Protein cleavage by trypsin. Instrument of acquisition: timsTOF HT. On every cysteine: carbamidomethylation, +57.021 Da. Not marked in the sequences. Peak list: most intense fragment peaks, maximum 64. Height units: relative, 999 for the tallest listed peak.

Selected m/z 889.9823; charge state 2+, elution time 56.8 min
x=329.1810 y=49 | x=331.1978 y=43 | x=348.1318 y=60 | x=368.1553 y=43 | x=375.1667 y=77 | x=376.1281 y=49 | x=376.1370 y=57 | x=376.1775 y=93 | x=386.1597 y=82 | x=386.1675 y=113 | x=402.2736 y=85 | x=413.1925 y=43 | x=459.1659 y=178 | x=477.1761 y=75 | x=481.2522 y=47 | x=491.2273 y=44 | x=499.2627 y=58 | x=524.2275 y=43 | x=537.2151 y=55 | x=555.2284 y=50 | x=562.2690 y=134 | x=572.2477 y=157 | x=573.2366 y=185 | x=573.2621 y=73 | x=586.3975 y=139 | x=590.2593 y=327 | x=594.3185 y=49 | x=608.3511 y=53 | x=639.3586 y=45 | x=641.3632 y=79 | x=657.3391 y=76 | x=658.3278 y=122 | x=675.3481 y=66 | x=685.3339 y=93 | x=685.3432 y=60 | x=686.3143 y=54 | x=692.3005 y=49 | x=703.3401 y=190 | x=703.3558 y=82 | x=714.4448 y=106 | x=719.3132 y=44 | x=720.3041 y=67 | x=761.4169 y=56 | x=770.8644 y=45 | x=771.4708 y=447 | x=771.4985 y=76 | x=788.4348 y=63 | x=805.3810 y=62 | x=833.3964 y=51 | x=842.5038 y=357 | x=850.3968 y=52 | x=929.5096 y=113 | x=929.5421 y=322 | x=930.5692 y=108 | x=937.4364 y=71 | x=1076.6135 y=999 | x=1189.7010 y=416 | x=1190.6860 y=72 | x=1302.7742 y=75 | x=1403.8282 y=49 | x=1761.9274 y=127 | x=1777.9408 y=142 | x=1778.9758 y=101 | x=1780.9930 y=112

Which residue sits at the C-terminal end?
Lysine, symbol K.

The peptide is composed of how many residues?
Its length is 17 residues.

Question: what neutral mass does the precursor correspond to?
1777.950 Da, i.e. (m/z − 1.00728) × 2.

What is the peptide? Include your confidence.
* TNCTLIFSAGQALLAAK - 99%

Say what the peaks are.
1076.6135 (y11), 771.4708 (y8), 1189.7010 (y12), 842.5038 (y9), 590.2593 (b5), 929.5421 (y10), 703.3401 (b6), 573.2366 (b5-NH3), 459.1659 (b4-H2O), 572.2477 (b5-H2O), 586.3975 (y6), 714.4448 (y7), 685.3339 (b6-H2O), 402.2736 (y4), 375.1667 (internal-CTL), 477.1761 (b4), 1302.7742 (y13), 937.4364 (b8), 675.3481 (a6), 348.1318 (a3), 686.3143 (b6-NH3), 850.3968 (b7), 833.3964 (b7-NH3), 376.1281 (b3), 1403.8282 (y14)

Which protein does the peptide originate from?
Probable transaldolase (fsa, A0A3M7L8T4), residues 108 to 124.